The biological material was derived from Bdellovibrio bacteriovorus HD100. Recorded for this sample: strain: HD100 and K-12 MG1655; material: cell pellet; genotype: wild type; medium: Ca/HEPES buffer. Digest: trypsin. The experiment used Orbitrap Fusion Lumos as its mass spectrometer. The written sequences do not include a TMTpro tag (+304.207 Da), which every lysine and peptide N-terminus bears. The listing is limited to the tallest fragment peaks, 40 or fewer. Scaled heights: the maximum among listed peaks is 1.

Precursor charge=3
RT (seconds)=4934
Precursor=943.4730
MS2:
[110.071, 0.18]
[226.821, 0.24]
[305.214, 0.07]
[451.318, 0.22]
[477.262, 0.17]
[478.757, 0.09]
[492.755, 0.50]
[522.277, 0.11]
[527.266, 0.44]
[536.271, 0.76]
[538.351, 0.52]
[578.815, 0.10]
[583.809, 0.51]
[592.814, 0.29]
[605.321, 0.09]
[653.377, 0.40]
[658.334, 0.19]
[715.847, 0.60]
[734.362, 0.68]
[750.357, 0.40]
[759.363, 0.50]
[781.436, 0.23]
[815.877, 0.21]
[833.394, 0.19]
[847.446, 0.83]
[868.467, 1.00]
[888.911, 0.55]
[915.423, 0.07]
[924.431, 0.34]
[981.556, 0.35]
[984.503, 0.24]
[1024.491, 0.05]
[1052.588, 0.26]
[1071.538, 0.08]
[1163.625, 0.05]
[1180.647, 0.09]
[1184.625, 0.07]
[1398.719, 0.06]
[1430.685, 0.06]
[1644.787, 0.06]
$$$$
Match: GDQEIHSLMDSMQAISQDSK - 99%
Mods: only the fixed ones; Matched intensity: 94%; From protein: Putative methyl accepting chemotaxis protein (Bd1340, Q6MNB9); Protein positions: 293-312; Organism: Bdellovibrio bacteriovorus; Precursor neutral mass: 2827.397 Da
Ion assignments:
H immonium 110.071
cleaved tag 305.214
y1+ 451.318
b2+ 477.262
b6++ 492.755
b7-H2O++ 527.266
b7++ 536.271
y2+ 538.351
b8-H2O++ 583.809
b8++ 592.814
b3+ 605.321
y3+ 653.377
b9++ 658.334
b10++ 715.847
b4+ 734.362
b11-H2O++ 750.357
b11++ 759.363
y4+ 781.436
b12-H2O++ 815.877
b5+ 847.446
y5+ 868.467
b13++ 888.911
b14-H2O++ 915.423
b14++ 924.431
y6+ 981.556
b6+ 984.503
b16++ 1024.491
y7+ 1052.588
b7+ 1071.538
y8-NH3+ 1163.625
y8+ 1180.647
b8+ 1184.625
y10+ 1398.719
b10+ 1430.685
y12+ 1644.787